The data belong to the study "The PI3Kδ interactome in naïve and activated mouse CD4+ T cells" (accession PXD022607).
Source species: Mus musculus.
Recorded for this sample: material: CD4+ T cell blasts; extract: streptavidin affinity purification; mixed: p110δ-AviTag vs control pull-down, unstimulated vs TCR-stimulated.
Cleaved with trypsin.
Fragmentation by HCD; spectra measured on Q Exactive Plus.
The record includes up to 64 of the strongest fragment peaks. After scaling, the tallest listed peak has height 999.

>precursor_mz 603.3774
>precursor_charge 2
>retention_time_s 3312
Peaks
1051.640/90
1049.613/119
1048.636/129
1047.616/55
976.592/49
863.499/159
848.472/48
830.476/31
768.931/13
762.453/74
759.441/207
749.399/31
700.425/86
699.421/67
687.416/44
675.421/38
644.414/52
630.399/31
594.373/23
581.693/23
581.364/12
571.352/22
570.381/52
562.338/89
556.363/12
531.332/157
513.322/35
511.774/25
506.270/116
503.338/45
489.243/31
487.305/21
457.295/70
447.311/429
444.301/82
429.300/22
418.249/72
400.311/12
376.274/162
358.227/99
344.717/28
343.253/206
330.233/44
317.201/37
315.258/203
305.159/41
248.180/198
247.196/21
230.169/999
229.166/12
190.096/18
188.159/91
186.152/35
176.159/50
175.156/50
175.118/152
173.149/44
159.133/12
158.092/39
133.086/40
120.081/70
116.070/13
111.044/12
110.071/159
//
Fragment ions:
y1 +K(+229.16)	376.274
y2 +A	447.311
y3 +D	562.338
y4 +L	675.421
y5 +S	762.453
y6 +T	863.499
b1 +(+229.16)-I	343.253
b2 +T	444.301
b3 +S	531.332
b4 +L	644.414
b5 +D	759.441
b6 +A	830.476
y2-H2O	429.300
b3-H2O	513.322
a1	315.258
a3	503.338
prec-H2O^2	594.373
intact tag	230.169
Proposed peptide: (+229.16)-ITSLDAK(+229.16) [high, 99%]
Modified residues: a TMT 6/10/11-plex tag on the N-terminus and a TMT 6/10/11-plex tag on K7
Formula: C48[13C]8H98N10[15N]2O16
Theoretical neutral mass: 1204.7433 Da
Precursor error: -2.5 ppm
Matched intensity: 55%
Species: Mus musculus
Precursor neutral mass: 1204.740 Da
Residues the ladder does not order: none